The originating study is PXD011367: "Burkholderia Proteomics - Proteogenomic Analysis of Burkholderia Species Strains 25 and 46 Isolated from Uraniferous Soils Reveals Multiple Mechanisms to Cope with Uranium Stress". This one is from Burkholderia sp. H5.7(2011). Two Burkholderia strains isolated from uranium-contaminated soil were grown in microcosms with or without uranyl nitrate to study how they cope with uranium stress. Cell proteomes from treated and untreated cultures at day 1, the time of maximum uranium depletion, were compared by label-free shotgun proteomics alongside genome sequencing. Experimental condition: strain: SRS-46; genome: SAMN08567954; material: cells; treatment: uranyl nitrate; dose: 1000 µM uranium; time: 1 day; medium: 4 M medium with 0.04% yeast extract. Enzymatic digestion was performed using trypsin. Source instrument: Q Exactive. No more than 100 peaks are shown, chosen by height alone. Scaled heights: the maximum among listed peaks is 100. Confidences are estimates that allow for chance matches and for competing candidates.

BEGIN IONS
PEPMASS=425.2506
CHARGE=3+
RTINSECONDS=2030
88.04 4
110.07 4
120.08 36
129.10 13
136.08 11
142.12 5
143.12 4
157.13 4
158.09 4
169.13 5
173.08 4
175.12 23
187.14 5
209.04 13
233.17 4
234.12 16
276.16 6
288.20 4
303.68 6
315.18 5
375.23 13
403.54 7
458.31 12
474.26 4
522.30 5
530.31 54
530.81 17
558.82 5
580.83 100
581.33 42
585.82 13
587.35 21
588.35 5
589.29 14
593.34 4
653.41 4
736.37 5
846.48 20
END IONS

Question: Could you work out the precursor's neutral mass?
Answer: That works out to 1272.730 Da: (m/z − 1.00728) × 3.

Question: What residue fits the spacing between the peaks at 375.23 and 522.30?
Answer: The gap amounts to 147.07; the matching residue is phenylalanine (F) at residue mass 147.07.

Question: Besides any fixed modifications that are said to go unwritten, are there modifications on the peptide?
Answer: No, nothing to report.

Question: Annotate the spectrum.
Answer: 175.12 -> y1, 276.16 -> y2, 375.23 -> y3, 522.30 -> y4, 593.34 -> y5, 846.48 -> y8, 530.31 -> y10^2, 580.83 -> y11^2, 158.09 -> y1-NH3, 187.14 -> a2, 315.18 -> int TGR, 120.08 -> imm. F, 530.81 -> y10^2+i, 581.33 -> y11^2+i

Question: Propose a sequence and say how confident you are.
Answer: LTGRPGVAFVTR, probability 99%

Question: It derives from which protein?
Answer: Thiamine pyrophosphate-binding protein (WI38_07445, A0A102LIZ0, Burkholderia ubonensis), residues 73 to 84; it is shared, with other genes numbering 13.

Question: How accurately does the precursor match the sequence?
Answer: Compared with the calculated m/z (425.2507), the error amounts to -0.2 ppm.

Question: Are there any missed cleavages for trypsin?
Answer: It has none.

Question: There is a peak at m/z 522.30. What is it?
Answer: The signal at m/z 522.30 corresponds to y4, namely the last 4 residues (FVTR), charge 1+.